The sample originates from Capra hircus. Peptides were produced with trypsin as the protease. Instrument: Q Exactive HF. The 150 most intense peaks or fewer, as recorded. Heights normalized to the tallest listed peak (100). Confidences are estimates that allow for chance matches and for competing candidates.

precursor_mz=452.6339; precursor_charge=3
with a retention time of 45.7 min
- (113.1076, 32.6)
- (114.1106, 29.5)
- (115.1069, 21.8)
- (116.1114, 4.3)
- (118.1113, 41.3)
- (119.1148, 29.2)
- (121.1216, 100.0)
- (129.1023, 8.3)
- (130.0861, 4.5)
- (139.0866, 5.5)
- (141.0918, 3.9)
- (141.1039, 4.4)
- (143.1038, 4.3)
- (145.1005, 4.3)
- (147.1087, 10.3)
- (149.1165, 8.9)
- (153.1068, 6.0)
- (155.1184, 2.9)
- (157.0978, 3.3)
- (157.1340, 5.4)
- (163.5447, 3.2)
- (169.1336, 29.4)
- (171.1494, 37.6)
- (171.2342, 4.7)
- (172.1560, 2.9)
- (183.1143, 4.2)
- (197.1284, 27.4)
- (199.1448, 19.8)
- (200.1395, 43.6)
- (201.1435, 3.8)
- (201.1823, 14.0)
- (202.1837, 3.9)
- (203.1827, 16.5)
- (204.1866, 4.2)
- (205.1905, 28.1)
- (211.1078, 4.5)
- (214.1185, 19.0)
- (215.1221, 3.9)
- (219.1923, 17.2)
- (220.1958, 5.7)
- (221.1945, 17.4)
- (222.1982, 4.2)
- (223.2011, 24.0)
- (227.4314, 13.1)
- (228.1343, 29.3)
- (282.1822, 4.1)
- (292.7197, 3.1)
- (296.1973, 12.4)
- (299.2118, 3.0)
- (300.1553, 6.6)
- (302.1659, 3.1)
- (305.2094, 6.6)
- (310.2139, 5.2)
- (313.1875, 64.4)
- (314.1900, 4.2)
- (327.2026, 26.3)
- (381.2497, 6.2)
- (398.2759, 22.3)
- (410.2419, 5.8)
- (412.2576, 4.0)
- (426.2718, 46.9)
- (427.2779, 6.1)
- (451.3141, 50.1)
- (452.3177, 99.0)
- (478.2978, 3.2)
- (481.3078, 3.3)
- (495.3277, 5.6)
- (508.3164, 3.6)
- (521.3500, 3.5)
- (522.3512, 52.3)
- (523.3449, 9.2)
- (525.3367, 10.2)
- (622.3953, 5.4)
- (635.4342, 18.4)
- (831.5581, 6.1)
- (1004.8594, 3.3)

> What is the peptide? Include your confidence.
- VVNIVPVIAK(itraq8) (near certain)

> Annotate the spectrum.
113.1076: tag reporter; 114.1106: tag reporter; 115.1069: tag reporter; 116.1114: tag reporter; 118.1113: tag reporter; 119.1148: tag reporter; 121.1216: tag reporter; 171.1494: a2; 199.1448: b2; 296.1973: internal-VPV; 310.2139: internal-IVP; 313.1875: b3; 314.1900: b3 M+1; 327.2026: internal-VNI; 381.2497: internal-PVIA; 398.2759: a4; 426.2718: b4; 427.2779: b4 M+1; 508.3164: b5-NH3; 522.3512: y2; 525.3367: b5; 622.3953: b6; 635.4342: y3; 831.5581: y5